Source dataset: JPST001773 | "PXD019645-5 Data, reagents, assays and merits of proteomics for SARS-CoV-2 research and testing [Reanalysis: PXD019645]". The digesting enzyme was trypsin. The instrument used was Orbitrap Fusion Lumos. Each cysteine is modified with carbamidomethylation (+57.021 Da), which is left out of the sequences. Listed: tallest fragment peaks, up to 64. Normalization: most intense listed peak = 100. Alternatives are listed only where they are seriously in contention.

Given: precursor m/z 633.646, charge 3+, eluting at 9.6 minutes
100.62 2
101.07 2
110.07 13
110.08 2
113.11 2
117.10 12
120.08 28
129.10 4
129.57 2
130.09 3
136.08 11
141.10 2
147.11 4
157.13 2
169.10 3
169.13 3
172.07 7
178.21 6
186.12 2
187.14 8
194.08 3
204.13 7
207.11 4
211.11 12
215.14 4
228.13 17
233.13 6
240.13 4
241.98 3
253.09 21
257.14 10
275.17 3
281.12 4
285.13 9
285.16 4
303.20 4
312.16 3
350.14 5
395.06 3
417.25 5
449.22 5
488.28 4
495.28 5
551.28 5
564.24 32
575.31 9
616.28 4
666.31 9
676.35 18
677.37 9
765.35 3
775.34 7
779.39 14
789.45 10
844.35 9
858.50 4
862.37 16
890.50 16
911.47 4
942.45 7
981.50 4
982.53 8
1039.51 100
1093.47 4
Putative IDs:
1) HDPVDPGGSFTLTSANVGK (99%)
Modified residues: none; Formula: C82H127N23O29; Calculated mass: 1897.9170 Da; Matched intensity: 39%; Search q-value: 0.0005
Labelled peaks:
* 110.07 = immonium H
* 120.08 = immonium F
* 129.10 = y1-H2O
* 130.09 = y1-NH3
* 147.11 = y1
* 204.13 = y2
* 253.09 = b2
* 303.20 = y3
* 312.16 = internal DPV
* 417.25 = y4
* 449.22 = b4
* 488.28 = y5
* 564.24 = b5
* 575.31 = y6
* 676.35 = y7
* 775.34 = b8
* 789.45 = y8
* 844.35 = b9-H2O
* 862.37 = b9
* 890.50 = y9